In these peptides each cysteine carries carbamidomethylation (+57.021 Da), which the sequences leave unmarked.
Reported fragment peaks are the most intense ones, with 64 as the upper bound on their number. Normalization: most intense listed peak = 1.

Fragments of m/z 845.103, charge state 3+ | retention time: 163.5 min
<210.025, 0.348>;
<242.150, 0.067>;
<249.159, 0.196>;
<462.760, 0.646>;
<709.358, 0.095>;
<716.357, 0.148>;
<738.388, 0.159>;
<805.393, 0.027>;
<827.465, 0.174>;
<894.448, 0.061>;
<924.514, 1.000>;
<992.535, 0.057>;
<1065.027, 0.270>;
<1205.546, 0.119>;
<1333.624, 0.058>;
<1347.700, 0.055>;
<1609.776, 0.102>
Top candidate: YLKPDYNPDKDFLPPDLAAAAAK
Certainty: 60%
Lower-ranked matches: none found
Neutral mass: 2532.287 Da
Assigned peaks: 249.16 a2; 462.76 y10 2+; 716.36 internal PDKDFL; 805.39 b13 2+; 827.47 y9; 894.45 b7; 924.51 y10; 1065.03 y20 2+; 1609.78 b13

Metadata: Material from Pseudomonas putida KT2440 was analysed. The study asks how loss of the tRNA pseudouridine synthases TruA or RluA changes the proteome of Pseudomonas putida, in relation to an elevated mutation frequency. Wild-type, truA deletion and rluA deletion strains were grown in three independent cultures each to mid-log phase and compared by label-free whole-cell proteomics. Sample details: strain: PaW85 (KT2440 isogenic); material: whole cells; genotype: wild type; medium: M9 glucose + casamino acids; time: mid-log phase. Peptides were produced with trypsin as the protease. Instrument | LTQ Orbitrap XL.